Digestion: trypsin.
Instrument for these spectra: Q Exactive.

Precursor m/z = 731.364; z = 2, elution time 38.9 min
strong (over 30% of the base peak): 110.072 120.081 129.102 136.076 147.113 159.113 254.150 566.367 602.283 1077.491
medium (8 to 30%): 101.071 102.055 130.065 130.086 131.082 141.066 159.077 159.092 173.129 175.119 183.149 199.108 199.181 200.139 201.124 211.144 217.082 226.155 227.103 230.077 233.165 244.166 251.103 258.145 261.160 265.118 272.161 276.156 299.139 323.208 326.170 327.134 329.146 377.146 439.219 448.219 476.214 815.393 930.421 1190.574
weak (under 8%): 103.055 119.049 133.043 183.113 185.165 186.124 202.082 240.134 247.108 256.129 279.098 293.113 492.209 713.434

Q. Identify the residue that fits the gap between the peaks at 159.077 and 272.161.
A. The spacing of 113.084 matches leucine or isoleucine (L/I), whose residue mass is 113.084.

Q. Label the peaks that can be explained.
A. 147.113 = y1+, 276.156 = y2+, 439.219 = y3+, 602.283 = y4+, 815.393 = y6+, 930.421 = y7+, 1077.491 = y8+, 1190.574 = y9+, 159.077 = b2+, 272.161 = b3+, 129.102 = y1-H2O+, 130.086 = y1-NH3+, 258.145 = y2-H2O+, 141.066 = b2-H2O+, 254.150 = b3-H2O+, 131.082 = a2+, 244.166 = a3+, 173.129 = internal SL-CO, 183.113 = internal SL-H2O, 201.124 = internal SL, 202.082 = internal DN-CO, 230.077 = internal DN, 233.165 = internal LF-CO, 261.160 = internal LF, 265.118 = internal YE-CO, 293.113 = internal YE, 299.139 = internal YY-CO, 327.134 = internal YY, 329.146 = internal DNV, 377.146 = internal FDN, 476.214 = internal FDNV, 492.209 = internal DNVY, 102.055 = imm. E, 120.081 = imm. F, 136.076 = imm. Y

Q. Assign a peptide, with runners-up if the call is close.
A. ASLLFDNVYYEK, 99%